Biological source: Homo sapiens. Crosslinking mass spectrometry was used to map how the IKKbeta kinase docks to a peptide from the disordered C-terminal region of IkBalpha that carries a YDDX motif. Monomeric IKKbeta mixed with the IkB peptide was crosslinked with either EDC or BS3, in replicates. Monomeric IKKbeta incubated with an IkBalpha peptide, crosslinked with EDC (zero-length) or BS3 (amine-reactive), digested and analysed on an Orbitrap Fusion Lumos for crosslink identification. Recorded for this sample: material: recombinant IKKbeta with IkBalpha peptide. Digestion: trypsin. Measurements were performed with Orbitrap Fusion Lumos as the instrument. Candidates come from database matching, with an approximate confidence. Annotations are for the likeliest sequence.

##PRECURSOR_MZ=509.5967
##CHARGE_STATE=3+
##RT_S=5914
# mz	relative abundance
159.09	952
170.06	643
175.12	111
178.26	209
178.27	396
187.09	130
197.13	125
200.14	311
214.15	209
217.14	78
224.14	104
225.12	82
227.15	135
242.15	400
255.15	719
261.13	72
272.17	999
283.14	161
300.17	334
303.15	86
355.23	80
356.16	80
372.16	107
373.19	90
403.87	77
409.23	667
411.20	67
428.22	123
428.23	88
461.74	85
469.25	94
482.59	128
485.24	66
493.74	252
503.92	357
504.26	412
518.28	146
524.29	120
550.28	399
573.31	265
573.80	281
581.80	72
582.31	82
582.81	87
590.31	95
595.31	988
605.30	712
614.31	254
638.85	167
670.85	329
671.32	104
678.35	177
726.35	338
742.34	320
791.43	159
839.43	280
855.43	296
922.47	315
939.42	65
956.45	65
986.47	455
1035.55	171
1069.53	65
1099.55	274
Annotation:
175.12	y1 +R
272.17	y2 +P
409.23	y3 +H
595.31	y4 +W
742.34	y5 +M[Oxidation]
855.43	y6 +L
428.22	y6(2+)
986.47	y7 +M
493.74	y7(2+)
1099.55	y8 +L
550.28	y8(2+)
614.31	y9(2+) +Q
670.85	y10(2+) +L
300.17	b2 +WL
428.23	b3 +Q
678.35	y5-CH4SO
791.43	y6-CH4SO
922.47	y7-CH4SO
461.74	y7-CH4SO(2+)
1035.55	y8-CH4SO
518.28	y8-CH4SO(2+)
582.31	y9-CH4SO(2+)
638.85	y10-CH4SO(2+)
411.20	b3-NH3
524.29	b4-NH3
503.92	precursor-NH3(3+)
214.15	internal LQ-CO
242.15	internal LQ
261.13	internal LM[Oxidation]
355.23	internal LQL
373.19	internal QLM
159.09	imm(W)
504.26	precursor-NH3(3+) isotope
582.81	y9-CH4SO(2+) isotope
Top candidate: WLQLMLM[Oxidation]WHPR [0.80]; else WLQLM[Oxidation]LMWHPR [0.15]
Species: Homo sapiens